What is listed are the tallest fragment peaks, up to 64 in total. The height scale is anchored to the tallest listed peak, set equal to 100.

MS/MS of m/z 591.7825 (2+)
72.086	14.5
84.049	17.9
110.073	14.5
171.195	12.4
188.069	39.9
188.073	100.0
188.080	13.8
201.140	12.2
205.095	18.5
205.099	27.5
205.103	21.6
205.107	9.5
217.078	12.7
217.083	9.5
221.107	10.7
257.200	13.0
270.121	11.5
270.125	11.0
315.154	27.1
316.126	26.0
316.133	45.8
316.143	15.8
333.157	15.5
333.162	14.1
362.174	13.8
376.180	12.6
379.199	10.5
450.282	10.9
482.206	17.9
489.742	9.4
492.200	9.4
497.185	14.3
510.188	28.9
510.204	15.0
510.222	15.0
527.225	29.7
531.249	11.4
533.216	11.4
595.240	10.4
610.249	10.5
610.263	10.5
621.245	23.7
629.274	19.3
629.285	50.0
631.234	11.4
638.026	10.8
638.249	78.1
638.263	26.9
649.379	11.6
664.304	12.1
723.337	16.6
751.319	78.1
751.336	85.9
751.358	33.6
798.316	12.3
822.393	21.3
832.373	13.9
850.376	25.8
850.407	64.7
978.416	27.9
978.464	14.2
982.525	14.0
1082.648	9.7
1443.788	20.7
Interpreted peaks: 205.10 -> y1; 333.16 -> y2; 510.19 -> b4; 638.25 -> b5; 751.34 -> b6; 850.41 -> b7; 978.46 -> b8; 489.74 -> b8(2+); 316.13 -> y2-NH3; 217.08 -> a2; 610.26 -> a5; 110.07 -> imm H
Rank 1: DEQHQLVQW
Certainty: near certain
Mods: none
Elemental formula: C52H75N15O17
Calculated mass: 1181.5465 Da
Precursor error: +3.3 ppm
Matched intensity: 27%
Protein: Probable E3 ubiquitin-protein ligase HERC1 (HERC1, Q15751)
Organism: Homo sapiens
Neutral mass: 1181.550 Da
Residues the ladder does not order: D1-H4

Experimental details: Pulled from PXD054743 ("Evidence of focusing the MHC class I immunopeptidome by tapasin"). The biological material was derived from Homo sapiens. There was no protease digestion in this experiment. These spectra were measured on TripleTOF 5600.